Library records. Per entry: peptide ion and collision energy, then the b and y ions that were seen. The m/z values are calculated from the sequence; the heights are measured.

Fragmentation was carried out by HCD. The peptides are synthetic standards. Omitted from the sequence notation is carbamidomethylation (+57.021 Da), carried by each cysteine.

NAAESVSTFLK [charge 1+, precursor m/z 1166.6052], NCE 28
508.313	39	y(4)
572.267	29	b(6)
595.345	100	y(5)
694.413	32	y(6)
781.445	71	y(7)
907.416	31	b(9)
910.488	37	y(8)
981.525	37	y(9)
1020.500	22	b(10)

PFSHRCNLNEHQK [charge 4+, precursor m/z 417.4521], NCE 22
147.113	3	y(1)
206.619	4	y(3)++
245.128	7	b(2)
271.140	1	y(4)++
275.171	5	y(2)
300.470	4	b(7)+++
332.160	1	b(3)
338.164	4	b(8)+++
376.179	9	b(9)+++
384.704	1	y(6)++
400.196	2	y(9)+++
412.230	10	y(3)
419.193	6	b(10)+++
445.883	10	y(10)+++
450.201	21	b(7)++
464.879	5	b(11)+++
469.219	14	b(4)
474.893	78	y(11)+++
506.743	11	b(8)++
507.565	7	b(12)+++
523.916	100	y(12)+++
541.273	7	y(4)
563.764	12	b(9)++
599.791	3	y(9)++
628.285	11	b(10)++
655.316	8	y(5)
668.320	4	y(10)++
696.815	4	b(11)++
711.836	3	y(11)++

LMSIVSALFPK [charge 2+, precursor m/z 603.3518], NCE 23
147.113	1	y(1)
244.166	16	y(2)
245.132	44	b(2)
332.164	16	b(3)
381.231	1	y(7)++
391.234	15	y(3)
437.773	1	y(8)++
445.248	7	b(4)
481.289	5	y(9)++
504.318	4	y(4)
544.316	6	b(5)
546.810	5	y(10)++
575.355	8	y(5)
631.348	1	b(6)
662.387	30	y(6)
702.385	2	b(7)
761.456	46	y(7)
815.470	3	b(8)
874.540	13	y(8)
961.572	100	y(9)
1092.612	5	y(10)

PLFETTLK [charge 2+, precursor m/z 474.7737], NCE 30
147.113	15	y(1)
211.144	40	b(2)
260.197	8	y(2)
358.213	5	b(3)
361.245	7	y(3)
369.705	1	y(6)++
426.247	1	y(7)++
462.292	14	y(4)
487.255	5	b(4)
588.303	2	b(5)
591.335	15	y(5)
689.350	2	b(6)
738.403	100	y(6)
851.487	46	y(7)